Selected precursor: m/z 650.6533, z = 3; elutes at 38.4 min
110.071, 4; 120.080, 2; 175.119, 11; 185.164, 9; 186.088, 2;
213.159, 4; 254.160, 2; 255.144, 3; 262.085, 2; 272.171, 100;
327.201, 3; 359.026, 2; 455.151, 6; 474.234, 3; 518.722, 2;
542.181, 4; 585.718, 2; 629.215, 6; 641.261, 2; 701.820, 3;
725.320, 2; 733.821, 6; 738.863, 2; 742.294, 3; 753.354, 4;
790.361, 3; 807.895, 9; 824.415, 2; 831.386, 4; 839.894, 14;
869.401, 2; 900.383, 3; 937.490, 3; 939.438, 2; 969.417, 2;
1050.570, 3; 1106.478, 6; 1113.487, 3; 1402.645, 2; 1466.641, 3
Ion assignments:
H immonium	110.071
y1+	175.119
a2+	185.164
b2+	213.159
y2-H2O+	254.160
y2-NH3+	255.144
int. NM[Oxidation]	262.085
y2+	272.171
b3+	327.201
int. HDSD	455.151
b4+	474.234
b13++	738.863
b7+	824.415
b15-NH3++	831.386
b15++	839.894
y15++	869.401
y8+	900.383
b8+	937.490
b9+	1050.570
Proposed sequence: VINM[Oxidation]VHNLLSSHDSDPR
Confidence in the match: confident
Modified residues: oxidation on M4
Formula: C81H132N26O28S
Monoisotopic mass: 1948.9425 Da
Precursor mass error: -2.3 ppm
Neutral mass: 1948.938 Da
Residues whose order the peaks leave open: V1-I2, V5-N7, S10-D13, S14-D15

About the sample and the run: The sample is from Homo sapiens. The protease used was trypsin. Fragmentation technique: HCD.